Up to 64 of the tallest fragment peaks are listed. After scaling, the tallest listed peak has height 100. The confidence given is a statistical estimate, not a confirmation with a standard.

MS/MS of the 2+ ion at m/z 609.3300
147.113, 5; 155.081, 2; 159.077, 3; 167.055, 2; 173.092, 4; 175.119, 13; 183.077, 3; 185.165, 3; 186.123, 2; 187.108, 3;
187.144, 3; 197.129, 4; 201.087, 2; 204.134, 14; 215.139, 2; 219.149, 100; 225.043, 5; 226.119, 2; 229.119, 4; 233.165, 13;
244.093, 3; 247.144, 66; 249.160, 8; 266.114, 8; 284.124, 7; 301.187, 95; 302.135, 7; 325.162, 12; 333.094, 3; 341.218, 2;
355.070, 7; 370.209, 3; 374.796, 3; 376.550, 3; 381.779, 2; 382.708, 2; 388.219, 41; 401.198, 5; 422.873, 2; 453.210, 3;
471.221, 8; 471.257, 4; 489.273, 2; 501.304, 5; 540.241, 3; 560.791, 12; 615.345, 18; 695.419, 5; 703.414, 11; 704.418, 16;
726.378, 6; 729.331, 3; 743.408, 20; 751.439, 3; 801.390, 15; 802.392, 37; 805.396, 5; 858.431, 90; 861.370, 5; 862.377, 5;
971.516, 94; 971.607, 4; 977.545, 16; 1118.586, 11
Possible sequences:
1) VFIDQNLSPGK	near certain
Modifications: none; Elemental formula: C55H88N14O17; Monoisotopic mass: 1216.6452 Da; Precursor mass error: +0.2 ppm; Share of listed intensity explained: 68%; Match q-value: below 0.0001; Species: Mus musculus
Fragment ions:
y1 147.113
int. PG 155.081
y2-H2O 186.123
y2-NH3 187.108
y2 204.134
a2 219.149
int. ID 229.119
int. DQ 244.093
b2 247.144
y3 301.187
y4-H2O 370.209
y4 388.219
int. IDQN 471.221
y5 501.304
y6 615.345
y7-NH3 726.378
y7 743.408
y8 858.431
y9 971.516
y10 1118.586

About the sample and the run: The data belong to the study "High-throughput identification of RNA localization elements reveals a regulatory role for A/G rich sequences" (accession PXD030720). Sample species: Mus musculus. Desthiobiotinylated in vitro transcribed RNA probes on streptavidin beads incubated with differentiated CAD or N2a cell lysate; eluates TCA-precipitated, microwave-assisted trypsin digestion; nanoAcquity UPLC with Q Exactive, HCD; MaxQuant label-free. Conditions of this sample: material: RNA pull-down eluate from differentiated neuronal cell lysate; extract: desthiobiotinylated RNA affinity purification. The peptides come from proteins digested with trypsin. These spectra were measured on Q Exactive HF. Fragment peaks have been charge-reduced to 1+ wherever their charge could be determined.